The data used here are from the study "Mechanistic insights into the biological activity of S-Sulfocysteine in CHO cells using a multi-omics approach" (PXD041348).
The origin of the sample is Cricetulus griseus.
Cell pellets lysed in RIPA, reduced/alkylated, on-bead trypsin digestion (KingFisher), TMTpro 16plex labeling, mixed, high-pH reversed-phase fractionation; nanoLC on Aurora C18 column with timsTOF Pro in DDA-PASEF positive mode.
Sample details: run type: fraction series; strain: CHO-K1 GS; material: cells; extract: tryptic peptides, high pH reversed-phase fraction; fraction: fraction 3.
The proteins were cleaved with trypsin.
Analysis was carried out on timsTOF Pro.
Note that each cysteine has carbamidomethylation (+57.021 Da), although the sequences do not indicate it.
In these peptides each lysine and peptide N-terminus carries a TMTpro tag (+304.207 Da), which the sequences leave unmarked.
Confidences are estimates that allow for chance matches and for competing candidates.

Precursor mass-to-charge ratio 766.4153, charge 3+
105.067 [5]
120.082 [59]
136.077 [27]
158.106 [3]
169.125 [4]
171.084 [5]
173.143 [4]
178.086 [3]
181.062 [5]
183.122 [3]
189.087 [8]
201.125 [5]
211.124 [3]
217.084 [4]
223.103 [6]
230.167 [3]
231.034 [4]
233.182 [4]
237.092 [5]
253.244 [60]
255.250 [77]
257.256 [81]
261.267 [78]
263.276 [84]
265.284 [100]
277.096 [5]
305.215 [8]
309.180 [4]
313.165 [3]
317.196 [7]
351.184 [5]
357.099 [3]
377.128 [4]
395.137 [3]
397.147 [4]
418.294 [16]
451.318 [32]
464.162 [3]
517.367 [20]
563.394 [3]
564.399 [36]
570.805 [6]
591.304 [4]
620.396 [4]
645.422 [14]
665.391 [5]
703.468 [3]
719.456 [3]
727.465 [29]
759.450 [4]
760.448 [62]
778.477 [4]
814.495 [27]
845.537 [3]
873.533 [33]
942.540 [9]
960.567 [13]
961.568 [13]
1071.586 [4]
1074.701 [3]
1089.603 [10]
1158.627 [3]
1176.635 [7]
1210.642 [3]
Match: IVQDLSESCFSYLK, probability 0.99
Elemental formula: C91[13C]14H167N19[15N]4O31S
Theoretical neutral mass: 2296.2270 Da
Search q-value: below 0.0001
Measured neutral mass: 2296.224 Da
Residues the ladder does not order: none
Fragment matches:
  120.082 F immonium
  136.077 Y immonium
  305.215 cleaved tag
  377.128 int(SCF-H2O)
  395.137 int(SCF)
  418.294 b1
  451.318 y1
  517.367 b2
  564.399 y2
  645.422 b3
  727.465 y3
  760.448 b4
  814.495 y4
  845.537 a5
  873.533 b5
  942.540 b6-H2O
  960.567 b6
  961.568 y5
  1071.586 b7-H2O
  1089.603 b7
  1158.627 b8-H2O
  1176.635 b8